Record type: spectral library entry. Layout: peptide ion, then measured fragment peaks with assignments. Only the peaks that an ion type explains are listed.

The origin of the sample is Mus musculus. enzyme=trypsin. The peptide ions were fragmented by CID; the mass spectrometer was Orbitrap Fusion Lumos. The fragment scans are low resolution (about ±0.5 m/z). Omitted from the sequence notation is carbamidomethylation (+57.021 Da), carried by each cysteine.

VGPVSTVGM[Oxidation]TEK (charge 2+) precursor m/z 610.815
(325.2, 1458) (a4), (353.1, 984) (b4), (377.1, 656) (y3), (523.4, 719) (b6-H2O), (524.3, 891) (y4),
(533.0, 10000) (y10²⁺), (561.3, 1815) (y11²⁺), (581.3, 3032) (y5), (582.3, 974) (y5 iso1), (601.4, 4656) (parent-H2O²⁺),
(622.3, 616) (b7-H2O), (640.3, 564) (b7), (680.3, 1649) (y6), (781.4, 2109) (y7), (782.5, 535) (y7 iso1),
(844.5, 540) (b9), (868.4, 4668) (y8), (869.4, 1727) (y8 iso1)
Estimated probability: 99%